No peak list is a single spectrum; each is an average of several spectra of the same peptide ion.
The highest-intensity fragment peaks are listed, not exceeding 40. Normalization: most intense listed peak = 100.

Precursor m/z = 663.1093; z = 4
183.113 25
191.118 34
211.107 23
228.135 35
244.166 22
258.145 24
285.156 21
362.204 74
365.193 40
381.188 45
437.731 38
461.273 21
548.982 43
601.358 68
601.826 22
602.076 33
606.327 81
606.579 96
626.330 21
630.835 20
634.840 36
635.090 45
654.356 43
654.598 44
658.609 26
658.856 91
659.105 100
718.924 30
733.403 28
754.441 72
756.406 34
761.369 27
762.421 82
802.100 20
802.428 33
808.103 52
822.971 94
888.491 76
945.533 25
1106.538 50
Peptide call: LNHSATHLMHAALRQVLGTHVSQK
Estimated confidence: 0.90
Lower-ranked matches: none close
Theoretical neutral mass: 2648.4082 Da; Intensity explained: 73%; Bond coverage: 12 of 23; Source protein: Alanine--tRNA ligase (alaS, P00957); Organism: Escherichia coli; Residues whose order the peaks leave open: A5-H7, A12-L17, G18-H20, S22-K24
Assignments: b2-NH3 (211.107), b2 (228.135), y2-NH3 (258.145), y3 (362.204), b3 (365.193), b7(2+) (381.188), b8(2+) (437.731), y4 (461.273), y15(3+) (548.982), y22(4+) (606.327), y22(4+) iso1 (606.579), y23(4+) (634.840), y23(4+) iso1 (635.090), p-H2O(4+) (658.609), p-NH3(4+) (658.856), p-NH3(4+) iso1 (659.105), y13(2+) (718.924), y20(3+) (733.403), y14(2+) (754.441), y7 (756.406), b7 (761.369), y21(3+) (762.421), y22(3+) (808.103), y15(2+) (822.971), y16(2+) (888.491)

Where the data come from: Sample: Escherichia coli. Fragmentation technique: HCD.